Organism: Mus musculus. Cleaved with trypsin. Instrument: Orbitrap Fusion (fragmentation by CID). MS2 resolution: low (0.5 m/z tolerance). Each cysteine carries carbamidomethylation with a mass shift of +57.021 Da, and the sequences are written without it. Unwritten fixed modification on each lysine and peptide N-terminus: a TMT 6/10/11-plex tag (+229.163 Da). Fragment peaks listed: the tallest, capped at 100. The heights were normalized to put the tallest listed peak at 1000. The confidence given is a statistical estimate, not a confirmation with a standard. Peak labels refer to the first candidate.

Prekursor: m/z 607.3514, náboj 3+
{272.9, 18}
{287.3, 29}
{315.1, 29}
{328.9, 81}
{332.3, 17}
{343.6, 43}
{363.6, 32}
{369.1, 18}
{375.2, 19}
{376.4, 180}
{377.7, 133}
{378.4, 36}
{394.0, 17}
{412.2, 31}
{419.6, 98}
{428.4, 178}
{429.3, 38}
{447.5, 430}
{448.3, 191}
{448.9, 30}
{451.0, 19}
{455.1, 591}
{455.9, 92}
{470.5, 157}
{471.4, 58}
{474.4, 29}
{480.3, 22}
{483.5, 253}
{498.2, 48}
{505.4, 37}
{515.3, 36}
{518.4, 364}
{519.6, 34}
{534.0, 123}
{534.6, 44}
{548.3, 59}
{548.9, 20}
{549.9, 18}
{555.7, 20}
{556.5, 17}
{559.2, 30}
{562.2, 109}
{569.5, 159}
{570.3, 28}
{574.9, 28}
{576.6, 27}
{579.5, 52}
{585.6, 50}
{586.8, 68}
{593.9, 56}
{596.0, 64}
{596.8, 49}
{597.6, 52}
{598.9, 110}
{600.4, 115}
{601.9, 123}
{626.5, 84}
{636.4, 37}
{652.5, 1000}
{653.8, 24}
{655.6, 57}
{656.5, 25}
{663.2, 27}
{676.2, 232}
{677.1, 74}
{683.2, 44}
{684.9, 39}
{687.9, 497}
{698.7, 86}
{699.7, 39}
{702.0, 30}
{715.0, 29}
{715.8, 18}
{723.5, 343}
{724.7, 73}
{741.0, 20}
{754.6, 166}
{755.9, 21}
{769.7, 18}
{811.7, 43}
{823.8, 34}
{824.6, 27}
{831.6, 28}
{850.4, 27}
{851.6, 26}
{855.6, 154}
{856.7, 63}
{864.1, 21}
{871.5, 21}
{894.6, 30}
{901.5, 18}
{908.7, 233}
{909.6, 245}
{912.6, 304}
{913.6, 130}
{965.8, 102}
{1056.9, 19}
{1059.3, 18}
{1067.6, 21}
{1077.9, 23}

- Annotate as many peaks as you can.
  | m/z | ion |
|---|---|
| 455.1 | y_8^2 |
| 912.6 | b_7 |
| 483.5 | y_9^2 |
| 908.7 | y_8 |
| 676.2 | b_11^2 |
| 428.4 | b_6^2 |
| 754.6 | b_5 |
| 569.5 | y_5 |
| 470.5 | y_4 |
| 855.6 | b_6 |
| 913.6 | b_7 13C |
| 534.0 | y_10^2 |
| 562.2 | b_9^2 |
| 965.8 | y_9 |
| 698.7 | y_6 |
| 626.5 | b_10^2 |
| 856.7 | b_6 13C |
| 471.4 | y_4 13C |
| 655.6 | b_4 |
| 699.7 | y_6 13C |
| 505.4 | b_8^2 |
| 894.6 | b_7-H2O |
| 656.5 | b_4 13C |

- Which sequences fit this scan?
  EAPQVTGPIEVPVVR 99%

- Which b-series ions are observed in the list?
  b4, b5, b6, b7, b8, b9, b10 and b11.

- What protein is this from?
  Cysteine-rich protein 2 (Crip2, Q9DCT8), residues 83 to 97.

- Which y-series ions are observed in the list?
  y4, y5, y6, y8, y9 and y10.